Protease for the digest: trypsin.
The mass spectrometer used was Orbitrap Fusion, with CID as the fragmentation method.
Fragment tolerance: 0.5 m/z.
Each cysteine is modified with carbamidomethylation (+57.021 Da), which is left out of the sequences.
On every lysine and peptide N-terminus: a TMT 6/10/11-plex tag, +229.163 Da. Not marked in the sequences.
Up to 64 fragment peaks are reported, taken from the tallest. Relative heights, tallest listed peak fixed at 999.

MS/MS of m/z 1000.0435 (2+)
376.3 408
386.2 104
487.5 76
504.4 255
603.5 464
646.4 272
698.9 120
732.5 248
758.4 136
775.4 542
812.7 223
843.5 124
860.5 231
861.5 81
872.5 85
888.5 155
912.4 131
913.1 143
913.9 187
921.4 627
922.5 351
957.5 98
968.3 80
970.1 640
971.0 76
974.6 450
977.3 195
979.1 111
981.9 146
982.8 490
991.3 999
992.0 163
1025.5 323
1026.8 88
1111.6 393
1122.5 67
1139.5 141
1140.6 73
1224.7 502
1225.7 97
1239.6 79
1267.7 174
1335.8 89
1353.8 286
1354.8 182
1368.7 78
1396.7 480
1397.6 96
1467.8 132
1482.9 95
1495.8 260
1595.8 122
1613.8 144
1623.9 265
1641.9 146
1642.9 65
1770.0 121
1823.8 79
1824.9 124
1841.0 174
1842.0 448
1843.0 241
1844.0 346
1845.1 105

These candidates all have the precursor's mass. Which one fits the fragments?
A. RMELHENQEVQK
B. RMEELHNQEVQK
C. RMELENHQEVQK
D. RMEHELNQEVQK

B. Looking at matched b and y ions, we get 20 for A, 24 for B, 19 for C and 21 for D.

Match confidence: firm, 99%
Fragment assignments: y_1+ +K at 376.3, y_2+ +Q at 504.4, y_3+ +V at 603.5, y_4+ +E at 732.5, y_5+ +Q at 860.5, y_6+ +N at 974.6, y_7+ +H at 1111.6, y_8+ +L at 1224.7, y_9+ +E at 1353.8, y_10+ +E at 1482.9, y_11+ +M at 1613.8, b_1+ +R at 386.2, b_3+ +ME at 646.4, b_4+ +E at 775.4, b_5+ +L at 888.5, b_6+ +H at 1025.5, b_7+ +N at 1139.5, b_8+ +Q at 1267.7, b_9+ +E at 1396.7, b_9++ at 698.9, b_10+ +V at 1495.8, b_11+ +Q at 1623.9, b_11++ at 812.7, y_2-NH3+ at 487.5, y_5-NH3+ at 843.5, y_6-NH3+ at 957.5, y_9-H2O+ at 1335.8, b_4-NH3+ at 758.4, b_7-NH3+ at 1122.5, a_8+ at 1239.6, a_9+ at 1368.7, a_10+ at 1467.8, y_11-H2O+ or a_11+ at 1595.8, prec-H2O++ at 991.3, y_5+ 13C at 861.5, b_7+ 13C at 1140.6, y_8+ 13C at 1225.7, y_9+ 13C at 1354.8, b_9+ 13C at 1397.6